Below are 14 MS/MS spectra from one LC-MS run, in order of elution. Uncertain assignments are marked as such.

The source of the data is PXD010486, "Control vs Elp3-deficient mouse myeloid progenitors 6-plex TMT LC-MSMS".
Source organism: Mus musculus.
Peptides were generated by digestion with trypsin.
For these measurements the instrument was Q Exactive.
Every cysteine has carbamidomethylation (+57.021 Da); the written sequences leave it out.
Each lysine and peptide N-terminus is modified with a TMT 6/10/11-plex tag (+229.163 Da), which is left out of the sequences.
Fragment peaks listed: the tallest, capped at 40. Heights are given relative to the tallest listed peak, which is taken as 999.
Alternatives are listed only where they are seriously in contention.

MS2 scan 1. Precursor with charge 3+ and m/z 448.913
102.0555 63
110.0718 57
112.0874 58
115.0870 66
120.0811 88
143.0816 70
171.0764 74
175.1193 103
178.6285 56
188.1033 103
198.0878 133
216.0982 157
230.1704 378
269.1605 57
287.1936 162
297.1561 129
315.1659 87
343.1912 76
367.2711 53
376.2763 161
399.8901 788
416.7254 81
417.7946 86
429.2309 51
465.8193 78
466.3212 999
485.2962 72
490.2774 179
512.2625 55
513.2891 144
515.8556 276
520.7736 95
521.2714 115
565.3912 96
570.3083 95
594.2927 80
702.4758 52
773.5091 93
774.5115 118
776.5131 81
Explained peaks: 230.1704 (tag ion), 490.2774 (y4), 287.1936 (b1), 513.2891 (b3), 521.2714 (y9-H2O^2 iso1), 520.7736 (y9-H2O^2), 570.3083 (b4), 120.0811 (imm(F)), 416.7254 (y7^2), 485.2962 (a3), 102.0555 (imm(E)), 112.0874 (imm(R-NH3))
Hits:
- GPEGERPARF (favoured)

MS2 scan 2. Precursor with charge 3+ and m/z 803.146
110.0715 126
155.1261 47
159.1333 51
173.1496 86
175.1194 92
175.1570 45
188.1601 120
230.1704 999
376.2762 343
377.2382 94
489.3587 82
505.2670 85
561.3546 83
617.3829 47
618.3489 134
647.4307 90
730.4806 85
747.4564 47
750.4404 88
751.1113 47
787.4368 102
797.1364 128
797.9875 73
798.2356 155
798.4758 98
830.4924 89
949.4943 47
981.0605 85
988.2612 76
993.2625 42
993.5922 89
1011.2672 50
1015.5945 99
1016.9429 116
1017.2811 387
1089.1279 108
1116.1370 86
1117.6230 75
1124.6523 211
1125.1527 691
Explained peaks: 230.1704 (tag ion), 376.2762 (y1), 797.1364 (p-NH3^3), 1015.5945 (y11^2), 377.2382 (b1), 830.4924 (b7^2), 561.3546 (y3), 617.3829 (y7^2), 747.4564 (y5)
Hits:
- FFYKEKESVNAK via the M+1 peak (favoured)

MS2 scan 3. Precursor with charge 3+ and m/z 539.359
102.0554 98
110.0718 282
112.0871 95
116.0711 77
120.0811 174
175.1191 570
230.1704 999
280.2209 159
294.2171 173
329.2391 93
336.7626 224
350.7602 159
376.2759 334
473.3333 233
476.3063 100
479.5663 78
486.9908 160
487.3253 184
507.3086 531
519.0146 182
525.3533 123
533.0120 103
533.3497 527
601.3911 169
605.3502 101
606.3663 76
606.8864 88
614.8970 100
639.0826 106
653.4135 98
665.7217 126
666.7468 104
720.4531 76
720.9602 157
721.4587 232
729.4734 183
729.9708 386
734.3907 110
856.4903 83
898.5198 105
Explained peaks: 230.1704 (tag ion), 175.1191 (y1), 533.3497 (p-NH3^3), 120.0811 (imm(F)), 294.2171 (b1^2), 350.7602 (b2^2), 898.5198 (y7-NH3), 533.0120 (p-H2O^3), 614.8970 (b6^2), 112.0871 (imm(R-NH3))
Hits:
- KLPFQRLVR via the M+1 peak (secure)
Formula: C70[13C]8H133N19[15N]2O15
Calculated monoisotopic mass: 1614.0499 Da
Share of listed intensity explained: 38%
Stretches of unproven order: P3-R6, L7-V8

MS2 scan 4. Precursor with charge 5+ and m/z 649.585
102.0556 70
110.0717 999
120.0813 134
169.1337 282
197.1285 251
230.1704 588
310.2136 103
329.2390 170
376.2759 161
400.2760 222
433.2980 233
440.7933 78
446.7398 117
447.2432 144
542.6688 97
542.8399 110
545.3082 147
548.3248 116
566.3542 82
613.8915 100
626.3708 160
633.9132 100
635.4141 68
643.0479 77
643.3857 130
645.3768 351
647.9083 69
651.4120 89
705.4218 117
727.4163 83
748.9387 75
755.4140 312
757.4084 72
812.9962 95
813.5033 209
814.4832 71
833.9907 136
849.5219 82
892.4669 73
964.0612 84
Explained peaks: 110.0717 (imm(H)), 230.1704 (tag ion), 755.4140 (b5), 400.2760 (b2), 813.5033 (y10^2 iso1), 329.2390 (b1), 376.2759 (y1), 626.3708 (b4), 447.2432 (b6^2 iso1), 446.7398 (b6^2), 812.9962 (y10^2), 727.4163 (a5), 892.4669 (b6), 102.0556 (imm(E))
Hits:
- VAPEEHPTLLTEAPLNPKANREK via the M+2 peak (favoured)
- VAPEEHPTLLTEAPLNPKAN(deam)REK via the M+1 peak (outside chance)
Either deamidation, or the instrument picked a heavier isotope.

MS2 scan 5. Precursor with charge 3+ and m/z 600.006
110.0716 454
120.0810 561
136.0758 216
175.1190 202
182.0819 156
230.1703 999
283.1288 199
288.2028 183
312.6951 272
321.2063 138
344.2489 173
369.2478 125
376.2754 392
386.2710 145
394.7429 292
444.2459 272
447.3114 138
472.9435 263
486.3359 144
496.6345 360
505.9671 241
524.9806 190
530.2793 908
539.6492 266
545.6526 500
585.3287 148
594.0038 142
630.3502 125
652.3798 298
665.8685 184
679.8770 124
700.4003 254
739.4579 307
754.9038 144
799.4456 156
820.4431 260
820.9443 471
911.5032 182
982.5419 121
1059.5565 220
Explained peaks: 230.1703 (tag ion), 530.2793 (b7^2), 120.0810 (imm(F)), 739.4579 (y4), 652.3798 (b3-NH3), 700.4003 (b8-NH3^2), 1059.5565 (b7), 136.0758 (imm(Y)), 283.1288 (y2), 911.5032 (y6), 799.4456 (b4-NH3), 182.0819 (y1), 386.2710 (b1), 594.0038 (p-H2O^3), 982.5419 (y7)
Hits:
- RPWFAGDKVTY (secure)
Formula: C80[13C]8H130N18[15N]2O20
Calculated monoisotopic mass: 1796.9979 Da
Share of listed intensity explained: 45%
Stretches of unproven order: P2-F4, G6-D7, K8-V9

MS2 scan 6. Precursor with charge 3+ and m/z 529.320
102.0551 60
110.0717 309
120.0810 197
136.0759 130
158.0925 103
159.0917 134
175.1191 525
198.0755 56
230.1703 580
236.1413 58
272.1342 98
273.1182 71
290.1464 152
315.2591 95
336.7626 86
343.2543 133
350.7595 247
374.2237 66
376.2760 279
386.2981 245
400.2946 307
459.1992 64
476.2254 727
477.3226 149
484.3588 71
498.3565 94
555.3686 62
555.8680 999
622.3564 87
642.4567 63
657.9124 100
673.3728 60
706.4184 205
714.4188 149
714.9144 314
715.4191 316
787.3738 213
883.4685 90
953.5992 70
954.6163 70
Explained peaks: 555.8680 (b6^2), 476.2254 (y3), 230.1703 (tag ion), 175.1191 (y1), 400.2946 (b3^2), 350.7595 (b2^2), 787.3738 (y6), 706.4184 (b8^2), 290.1464 (y2), 159.0917 (imm(W)), 343.2543 (b1), 158.0925 (y1-NH3), 272.1342 (y2-H2O), 315.2591 (a1), 498.3565 (b5^2), 622.3564 (y8^2), 273.1182 (y2-NH3), 459.1992 (y3-NH3)
Hits:
- IKVPVDWN(deam)R (secure)
Formula: C68[13C]8H122N16[15N]2O18
Calculated monoisotopic mass: 1584.9394 Da
Share of listed intensity explained: 62%
Stretches of unproven order: P4-V5

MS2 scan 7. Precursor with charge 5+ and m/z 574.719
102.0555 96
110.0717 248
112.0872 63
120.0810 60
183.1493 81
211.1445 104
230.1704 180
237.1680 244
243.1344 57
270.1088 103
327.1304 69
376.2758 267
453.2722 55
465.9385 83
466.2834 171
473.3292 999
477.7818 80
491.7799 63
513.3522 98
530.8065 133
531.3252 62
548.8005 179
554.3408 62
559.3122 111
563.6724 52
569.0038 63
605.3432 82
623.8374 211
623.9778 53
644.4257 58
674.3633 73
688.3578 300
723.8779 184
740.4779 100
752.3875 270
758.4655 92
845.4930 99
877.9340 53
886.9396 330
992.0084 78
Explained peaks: 473.3292 (y2), 886.9396 (b14^2), 688.3578 (b9^2), 752.3875 (b11^2), 376.2758 (y1), 237.1680 (y2^2), 623.8374 (b8^2), 723.8779 (b10^2), 230.1704 (tag ion), 466.2834 (b5^2), 530.8065 (b6^2), 559.3122 (b7^2), 211.1445 (PL internal), 270.1088 (PGD internal), 102.0555 (imm(E)), 183.1493 (PL-CO internal), 992.0084 (b16^2), 327.1304 (GPGD internal), 243.1344 (LE internal), 453.2722 (PLLE internal), 877.9340 (b14-H2O^2)
Hits:
- SGEAKEGEEAGPGDPLLEAVPK via the M+2 peak (secure)
Formula: C117[13C]12H210N27[15N]3O42
Calculated monoisotopic mass: 2866.5533 Da
Share of listed intensity explained: 71%
Stretches of unproven order: S1-K5, P12-D14, P15-L16, L17-V20

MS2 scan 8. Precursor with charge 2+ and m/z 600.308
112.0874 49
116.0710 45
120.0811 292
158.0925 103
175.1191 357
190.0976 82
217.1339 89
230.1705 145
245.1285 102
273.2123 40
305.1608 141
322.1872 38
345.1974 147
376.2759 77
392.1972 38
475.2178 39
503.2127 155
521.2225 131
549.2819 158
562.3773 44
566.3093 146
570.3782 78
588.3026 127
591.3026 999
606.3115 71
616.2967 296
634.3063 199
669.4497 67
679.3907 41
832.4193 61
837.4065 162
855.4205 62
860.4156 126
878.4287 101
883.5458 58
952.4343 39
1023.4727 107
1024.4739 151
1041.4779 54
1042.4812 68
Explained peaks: none made
Hits: no reliable match

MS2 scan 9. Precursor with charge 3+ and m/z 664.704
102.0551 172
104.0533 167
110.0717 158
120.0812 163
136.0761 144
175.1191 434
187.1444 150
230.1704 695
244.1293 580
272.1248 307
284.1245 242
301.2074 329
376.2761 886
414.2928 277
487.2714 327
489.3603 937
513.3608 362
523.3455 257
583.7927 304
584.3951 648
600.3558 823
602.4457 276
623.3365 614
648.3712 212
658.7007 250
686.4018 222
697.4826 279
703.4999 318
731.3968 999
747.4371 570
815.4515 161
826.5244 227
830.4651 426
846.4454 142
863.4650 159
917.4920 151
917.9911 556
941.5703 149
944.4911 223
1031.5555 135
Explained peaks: none made
Hits: unidentified

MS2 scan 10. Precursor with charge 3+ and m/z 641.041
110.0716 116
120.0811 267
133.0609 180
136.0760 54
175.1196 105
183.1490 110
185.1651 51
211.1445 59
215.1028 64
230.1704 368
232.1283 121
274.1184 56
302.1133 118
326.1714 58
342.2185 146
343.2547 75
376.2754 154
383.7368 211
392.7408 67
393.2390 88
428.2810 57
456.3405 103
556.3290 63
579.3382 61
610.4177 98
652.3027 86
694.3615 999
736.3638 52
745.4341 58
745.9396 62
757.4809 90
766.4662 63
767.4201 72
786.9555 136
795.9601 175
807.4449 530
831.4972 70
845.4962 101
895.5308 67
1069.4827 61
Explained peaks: 694.3615 (b4), 807.4449 (b5), 230.1704 (tag ion), 133.0609 (y1), 795.9601 (b10^2), 786.9555 (b10-H2O^2), 232.1283 (y2), 183.1490 (IP-CO internal), 845.4962 (b11^2), 393.2390 (b1), 215.1028 (y2-NH3), 745.9396 (b9^2 iso1), 579.3382 (b3), 211.1445 (IP internal), 745.4341 (b9^2), 326.1714 (DIP internal), 136.0760 (imm(Y))
Hits:
- YSVDIPLDKTVVN (secure)
Formula: C82[13C]8H147N17[15N]2O26
Calculated monoisotopic mass: 1920.0974 Da
Share of listed intensity explained: 59%
Stretches of unproven order: S2-V3, P6-K9

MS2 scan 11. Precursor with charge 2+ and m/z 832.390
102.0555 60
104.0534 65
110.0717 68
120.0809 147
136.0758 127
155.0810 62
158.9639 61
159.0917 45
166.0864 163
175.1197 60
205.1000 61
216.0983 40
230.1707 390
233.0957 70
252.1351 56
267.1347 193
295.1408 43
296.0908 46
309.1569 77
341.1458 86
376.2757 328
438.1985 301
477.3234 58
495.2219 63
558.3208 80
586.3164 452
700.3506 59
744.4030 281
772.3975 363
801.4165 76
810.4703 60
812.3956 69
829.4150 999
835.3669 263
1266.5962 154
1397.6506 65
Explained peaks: 829.4150 (b6), 586.3164 (b4), 230.1707 (tag ion), 772.3975 (b5), 438.1985 (PPGGE internal), 744.4030 (a5), 835.3669 (y8), 267.1347 (y2), 166.0864 (y1), 120.0809 (imm(F)), 341.1458 (PGGE internal), 558.3208 (a4), 309.1569 (GPPG internal), 801.4165 (a6), 233.0957 (MT internal), 812.3956 (b6-NH3), 1397.6506 (b12), 104.0534 (imm(M)), 155.0810 (GP internal), 205.1000 (MT-CO internal), 102.0555 (imm(E)), 252.1351 (GPP internal), 159.0917 (imm(W))
Hits:
- GQGNWGPPGGEMTF (probable)
Formula: C71[13C]4H107N18[15N]O22S
Calculated monoisotopic mass: 1662.7663 Da
Share of listed intensity explained: 79%
Stretches of unproven order: G1-N4, P7-M12

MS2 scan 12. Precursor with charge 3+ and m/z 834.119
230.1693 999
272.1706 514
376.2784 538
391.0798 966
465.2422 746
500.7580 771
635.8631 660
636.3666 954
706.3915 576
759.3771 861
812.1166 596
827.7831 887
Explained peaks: 230.1693 (tag ion), 636.3666 (y12^2 iso1), 827.7831 (p-NH3^3), 759.3771 (b5), 635.8631 (y12^2), 272.1706 (y2)
Hits:
- EEAAEVAALDVANIISSTGRPR via the M+2 peak (uncertain)

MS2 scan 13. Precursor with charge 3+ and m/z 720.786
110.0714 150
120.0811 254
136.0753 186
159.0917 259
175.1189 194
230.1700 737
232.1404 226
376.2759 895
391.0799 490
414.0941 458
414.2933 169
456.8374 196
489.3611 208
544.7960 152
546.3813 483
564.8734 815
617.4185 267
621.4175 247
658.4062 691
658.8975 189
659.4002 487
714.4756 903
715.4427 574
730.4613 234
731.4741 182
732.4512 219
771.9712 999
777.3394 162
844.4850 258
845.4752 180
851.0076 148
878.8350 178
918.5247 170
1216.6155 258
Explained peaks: 771.9712 (b9^2), 376.2759 (y1), 564.8734 (b6^2), 230.1700 (tag ion), 546.3813 (y3), 617.4185 (y4), 159.0917 (imm(W)), 621.4175 (b7^2), 732.4512 (y5), 489.3611 (y2), 456.8374 (b4^2), 918.5247 (y6)
Hits:
- LKLVSELWDAGIK via the M+1 peak (secure)
Formula: C93[13C]12H174N19[15N]3O25
Calculated monoisotopic mass: 2158.3334 Da
Share of listed intensity explained: 45%
Stretches of unproven order: L1-V4, S5-E6

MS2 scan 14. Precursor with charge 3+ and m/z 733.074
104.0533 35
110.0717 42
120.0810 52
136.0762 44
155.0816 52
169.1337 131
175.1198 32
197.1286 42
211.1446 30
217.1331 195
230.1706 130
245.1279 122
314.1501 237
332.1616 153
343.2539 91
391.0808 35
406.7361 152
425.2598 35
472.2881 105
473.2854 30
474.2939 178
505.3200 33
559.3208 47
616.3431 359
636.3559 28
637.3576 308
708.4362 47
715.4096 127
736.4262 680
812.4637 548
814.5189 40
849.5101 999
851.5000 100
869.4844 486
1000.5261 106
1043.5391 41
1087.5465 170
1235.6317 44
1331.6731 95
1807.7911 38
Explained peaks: 849.5101 (b5), 736.4262 (b4), 812.4637 (y8), 869.4844 (y9), 616.3431 (y6), 637.3576 (b3), 474.2939 (b2), 406.7361 (y8^2), 169.1337 (PV-CO internal), 230.1706 (tag ion), 715.4096 (y7), 245.1279 (y2-NH3), 1000.5261 (y10), 472.2881 (y4), 343.2539 (b1), 155.0816 (GP internal), 120.0810 (imm(F)), 559.3208 (y5), 708.4362 (a4), 136.0762 (imm(Y)), 197.1286 (PV internal), 104.0533 (imm(M)), 175.1198 (y1), 211.1446 (PL internal)
Hits:
- IMYVLP(ox)FSMGPVGSPLSR via the M+1 peak (probable)
Formula: C98[13C]4H163N22[15N]O26S2
Calculated monoisotopic mass: 2195.1686 Da
Share of listed intensity explained: 79%
Stretches of unproven order: P6-S8, P15-S17